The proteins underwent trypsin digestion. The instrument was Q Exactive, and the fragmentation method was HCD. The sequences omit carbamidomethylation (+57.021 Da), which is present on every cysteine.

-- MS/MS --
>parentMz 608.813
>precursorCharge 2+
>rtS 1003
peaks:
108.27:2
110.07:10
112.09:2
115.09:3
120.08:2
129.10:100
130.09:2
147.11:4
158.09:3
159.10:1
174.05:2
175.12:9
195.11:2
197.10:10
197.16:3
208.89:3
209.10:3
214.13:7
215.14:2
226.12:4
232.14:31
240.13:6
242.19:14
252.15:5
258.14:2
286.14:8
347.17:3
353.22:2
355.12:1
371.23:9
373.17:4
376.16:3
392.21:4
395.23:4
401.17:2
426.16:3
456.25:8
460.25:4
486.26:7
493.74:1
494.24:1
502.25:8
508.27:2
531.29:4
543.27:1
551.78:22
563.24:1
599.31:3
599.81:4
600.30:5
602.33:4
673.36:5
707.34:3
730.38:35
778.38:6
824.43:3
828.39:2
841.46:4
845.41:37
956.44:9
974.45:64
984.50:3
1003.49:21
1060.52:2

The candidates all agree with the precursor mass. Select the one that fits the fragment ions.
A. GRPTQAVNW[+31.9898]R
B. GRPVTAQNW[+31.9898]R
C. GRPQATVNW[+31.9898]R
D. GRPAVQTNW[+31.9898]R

C, namely GRPQATVNW[+31.9898]R.

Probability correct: 90%
What each peak is: 1003.49 = y8, 197.10 = b2-NH3, 175.12 = y1, 502.25 = y8++, 214.13 = b2, 778.38 = y6, 600.30 = p-NH3++, 599.81 = p-H2O++, 707.34 = y5, 376.16 = y2-NH3, 158.09 = y1-NH3, 824.43 = b8, 112.09 = immonium R-NH3, 494.24 = y8-NH3++ M+1, 493.74 = y8-NH3++